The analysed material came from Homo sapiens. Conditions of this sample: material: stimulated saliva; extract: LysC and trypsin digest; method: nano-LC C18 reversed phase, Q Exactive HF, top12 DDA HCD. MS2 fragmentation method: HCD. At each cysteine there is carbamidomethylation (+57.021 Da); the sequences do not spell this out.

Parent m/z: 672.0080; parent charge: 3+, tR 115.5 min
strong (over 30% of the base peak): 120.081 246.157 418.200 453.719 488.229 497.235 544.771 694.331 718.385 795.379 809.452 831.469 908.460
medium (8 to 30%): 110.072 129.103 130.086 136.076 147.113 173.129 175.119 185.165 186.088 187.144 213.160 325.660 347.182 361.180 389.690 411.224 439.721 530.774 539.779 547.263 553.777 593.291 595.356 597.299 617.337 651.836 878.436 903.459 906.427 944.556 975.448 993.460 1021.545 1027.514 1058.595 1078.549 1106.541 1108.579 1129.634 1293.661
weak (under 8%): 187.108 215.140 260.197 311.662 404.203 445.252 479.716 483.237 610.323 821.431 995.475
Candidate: NQRGHGAGGASILTFWDAR
Estimated probability: 0.99
Next best: n/a
Modified residues: none
Formula: C87H132N30O26
Error: +4.6 ppm
Bonds covered: 14 of 18
Observed mass: 2013.002 Da
Order not shown by the fragments: N1-H5
Assignments: 110.072 (imm H), 120.081 (imm F), 175.119 (y1), 186.088 (internal-GAG), 187.144 (internal-LT-CO), 215.140 (internal-LT), 246.157 (y2), 325.660 (b6(2+)), 361.180 (y3), 389.690 (b8(2+)), 418.200 (b9(2+)), 453.719 (b10(2+)), 488.229 (b11-H2O(2+)), 497.235 (b11(2+)), 544.771 (b12-H2O(2+)), 547.263 (y4), 553.777 (b12(2+)), 593.291 (b5), 610.323 (b13(2+)), 651.836 (b14-H2O(2+)), 694.331 (y5), 795.379 (y6), 878.436 (a10), 906.427 (b10), 908.460 (y7), 975.448 (b11-H2O), 993.460 (b11), 1021.545 (y8), 1078.549 (a12), 1106.541 (b12), 1108.579 (y9), 1293.661 (y12)